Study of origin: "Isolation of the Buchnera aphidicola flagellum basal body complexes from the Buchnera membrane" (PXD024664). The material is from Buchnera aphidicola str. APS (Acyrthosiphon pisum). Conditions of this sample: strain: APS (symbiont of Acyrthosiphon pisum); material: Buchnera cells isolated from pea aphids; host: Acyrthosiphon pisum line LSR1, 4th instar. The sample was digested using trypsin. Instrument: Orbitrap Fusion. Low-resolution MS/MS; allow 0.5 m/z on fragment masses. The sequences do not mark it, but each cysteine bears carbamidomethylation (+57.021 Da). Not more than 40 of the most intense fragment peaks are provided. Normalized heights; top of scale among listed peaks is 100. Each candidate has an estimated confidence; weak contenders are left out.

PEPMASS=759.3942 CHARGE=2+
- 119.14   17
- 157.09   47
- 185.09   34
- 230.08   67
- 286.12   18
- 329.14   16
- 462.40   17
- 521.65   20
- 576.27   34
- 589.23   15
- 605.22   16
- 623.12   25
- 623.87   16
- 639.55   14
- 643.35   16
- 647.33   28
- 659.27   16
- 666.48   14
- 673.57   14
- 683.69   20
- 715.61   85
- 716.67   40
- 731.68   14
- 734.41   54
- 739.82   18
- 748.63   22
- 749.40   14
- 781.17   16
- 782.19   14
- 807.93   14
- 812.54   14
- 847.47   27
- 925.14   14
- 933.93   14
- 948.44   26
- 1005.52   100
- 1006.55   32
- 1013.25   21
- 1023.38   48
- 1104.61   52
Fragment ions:
ion	m/z
a2	157.09
b2	185.09
b3	286.12
y4	462.40
y5	576.27
y6	647.33
y7	734.41
y8	847.47
y9	948.44
y10	1005.52
y10 isotope	1006.55
y11	1104.61
Proposed peptide: AITQVGTISANADEK [very high]
Modified residues: none
Calculated monoisotopic mass: 1516.7733 Da
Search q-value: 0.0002
Protein match: Chaperonin GroEL (groEL, P25750)
Residues the ladder does not order: A1-I2, A12-K15